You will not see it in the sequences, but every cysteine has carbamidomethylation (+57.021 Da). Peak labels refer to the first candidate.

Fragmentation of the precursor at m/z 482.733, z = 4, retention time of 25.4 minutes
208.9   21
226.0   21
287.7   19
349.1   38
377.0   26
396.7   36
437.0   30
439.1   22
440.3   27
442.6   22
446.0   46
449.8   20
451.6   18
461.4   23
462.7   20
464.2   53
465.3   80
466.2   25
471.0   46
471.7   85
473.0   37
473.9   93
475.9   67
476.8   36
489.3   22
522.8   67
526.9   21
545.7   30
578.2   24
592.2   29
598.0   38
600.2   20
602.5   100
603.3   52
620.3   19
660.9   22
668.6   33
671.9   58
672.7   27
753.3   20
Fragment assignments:
y3 +SSR	349.1
y4 +D	464.2
y5 +Q	592.2
y9++	522.8
y11++ +FE	660.9
y13++ +PS	753.3
b2 +HA	208.9
b8++	442.6
b10++ +PA	526.9
b11++ +F	600.2
b12++ +H	668.6
Candidate sequences:
* HASKPSFEPAFHQDSSR: 99%
PTMs: none
Calculated mass: 1926.8973 Da
Share of listed intensity explained: 23%
Backbone bonds with an ion: 9 of 16
Order not fixed by the main ion series: H1-A2, S3-K4, P5-S6, F7-E8, P9-A10, S15-R17

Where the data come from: The peptides come from proteins digested with trypsin. Fragmented by CID. Fragment m/z values are accurate only to about 0.5.